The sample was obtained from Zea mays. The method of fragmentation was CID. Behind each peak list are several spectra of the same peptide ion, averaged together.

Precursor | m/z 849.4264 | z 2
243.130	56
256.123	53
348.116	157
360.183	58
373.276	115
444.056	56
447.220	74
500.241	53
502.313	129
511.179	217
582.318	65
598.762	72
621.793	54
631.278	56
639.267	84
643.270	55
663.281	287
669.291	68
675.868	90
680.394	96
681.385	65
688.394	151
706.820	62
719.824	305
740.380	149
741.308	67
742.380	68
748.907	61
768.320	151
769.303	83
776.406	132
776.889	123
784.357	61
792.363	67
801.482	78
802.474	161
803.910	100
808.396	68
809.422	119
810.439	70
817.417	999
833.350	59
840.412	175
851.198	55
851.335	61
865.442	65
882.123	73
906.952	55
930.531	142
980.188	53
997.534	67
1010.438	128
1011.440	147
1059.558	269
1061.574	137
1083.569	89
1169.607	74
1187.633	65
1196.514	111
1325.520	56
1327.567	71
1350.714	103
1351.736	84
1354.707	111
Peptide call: M[+15.9949]AEYKEELWELLK
P(correct): 0.99
Other possibilities: nothing close
Mods: oxidation on M1
Peak identities: 817.417 -> p-CH4SO^2 | 719.824 -> b11^2 | 663.281 -> b10^2 | 1059.558 -> y8 | 511.179 -> b4 | 840.412 -> p-H2O^2 | 348.116 -> b3 | 688.394 -> y5 | 768.320 -> b6 | 740.380 -> y11^2 | 1011.440 -> b8 isotope | 502.313 -> y4 | 1010.438 -> b8 | 373.276 -> y3 | 1196.514 -> b9 | 1350.714 -> y10 | 675.868 -> y10^2 | 1351.736 -> y10 isotope | 639.267 -> b5 | 801.482 -> y6 | 598.762 -> b9^2 | 833.350 -> b7-CH4SO | 243.130 -> EL internal